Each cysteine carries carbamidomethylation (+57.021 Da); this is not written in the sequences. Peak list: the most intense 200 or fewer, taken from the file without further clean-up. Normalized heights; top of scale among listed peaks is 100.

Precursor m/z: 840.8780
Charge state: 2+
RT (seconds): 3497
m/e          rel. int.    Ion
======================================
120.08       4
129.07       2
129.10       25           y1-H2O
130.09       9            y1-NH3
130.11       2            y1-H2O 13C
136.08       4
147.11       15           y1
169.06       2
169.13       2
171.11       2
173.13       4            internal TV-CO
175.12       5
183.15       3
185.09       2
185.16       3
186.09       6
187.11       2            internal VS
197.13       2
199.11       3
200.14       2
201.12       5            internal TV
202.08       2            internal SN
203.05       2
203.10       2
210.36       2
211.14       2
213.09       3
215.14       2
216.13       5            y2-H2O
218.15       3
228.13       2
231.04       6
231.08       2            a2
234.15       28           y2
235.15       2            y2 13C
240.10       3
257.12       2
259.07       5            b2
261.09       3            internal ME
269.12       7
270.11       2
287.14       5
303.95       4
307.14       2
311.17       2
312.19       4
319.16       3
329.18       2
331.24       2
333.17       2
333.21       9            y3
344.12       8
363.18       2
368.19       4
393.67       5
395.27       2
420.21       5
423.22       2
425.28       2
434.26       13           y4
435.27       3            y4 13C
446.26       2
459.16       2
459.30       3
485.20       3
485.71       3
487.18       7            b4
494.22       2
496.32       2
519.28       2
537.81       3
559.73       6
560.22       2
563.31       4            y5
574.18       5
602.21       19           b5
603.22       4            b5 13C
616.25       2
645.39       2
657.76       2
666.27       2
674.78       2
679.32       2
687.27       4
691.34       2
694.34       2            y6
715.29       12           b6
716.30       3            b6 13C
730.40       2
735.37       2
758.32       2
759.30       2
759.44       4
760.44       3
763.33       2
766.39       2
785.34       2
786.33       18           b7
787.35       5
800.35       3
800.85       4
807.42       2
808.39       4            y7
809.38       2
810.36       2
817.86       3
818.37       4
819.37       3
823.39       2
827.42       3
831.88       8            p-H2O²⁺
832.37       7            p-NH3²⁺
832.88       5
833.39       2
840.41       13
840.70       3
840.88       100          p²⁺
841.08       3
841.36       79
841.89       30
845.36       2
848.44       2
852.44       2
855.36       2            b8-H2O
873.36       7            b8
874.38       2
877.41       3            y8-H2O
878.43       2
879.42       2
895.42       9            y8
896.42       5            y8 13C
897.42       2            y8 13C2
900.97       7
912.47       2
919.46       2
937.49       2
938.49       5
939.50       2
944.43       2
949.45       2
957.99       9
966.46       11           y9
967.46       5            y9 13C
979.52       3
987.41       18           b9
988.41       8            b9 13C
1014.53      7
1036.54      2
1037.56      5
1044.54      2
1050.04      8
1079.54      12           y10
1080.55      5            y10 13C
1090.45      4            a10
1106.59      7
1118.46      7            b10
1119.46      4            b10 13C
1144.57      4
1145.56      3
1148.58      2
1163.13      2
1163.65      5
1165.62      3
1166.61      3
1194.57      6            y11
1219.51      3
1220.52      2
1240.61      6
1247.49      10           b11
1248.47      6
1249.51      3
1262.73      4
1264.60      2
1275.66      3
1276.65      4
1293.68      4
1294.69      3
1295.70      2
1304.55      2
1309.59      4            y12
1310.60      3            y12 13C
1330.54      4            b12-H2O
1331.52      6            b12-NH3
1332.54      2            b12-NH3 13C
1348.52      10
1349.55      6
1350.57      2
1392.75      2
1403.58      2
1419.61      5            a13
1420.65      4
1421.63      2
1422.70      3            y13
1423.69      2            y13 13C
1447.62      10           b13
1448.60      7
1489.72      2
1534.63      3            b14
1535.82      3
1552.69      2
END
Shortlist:
* M[Oxidation]E[Dehydrated]IDDLASNMETVSK (90%)
Modified residues: oxidation on M1 and dehydration on E2
Theoretical neutral mass: 1679.7382 Da
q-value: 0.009
Protein match: Myosin-4 (Myh4, Q5SX39)
Position in protein: 1230-1244
Precursor neutral mass: 1679.741 Da
Order not fixed by the main ion series: M1-E2

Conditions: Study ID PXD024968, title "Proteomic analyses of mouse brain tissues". The sample derives from Mus musculus. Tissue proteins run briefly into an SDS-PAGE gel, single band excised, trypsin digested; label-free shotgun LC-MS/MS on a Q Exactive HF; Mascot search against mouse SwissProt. The peptides come from proteins digested with trypsin. Run on Q Exactive HF, fragmented with HCD.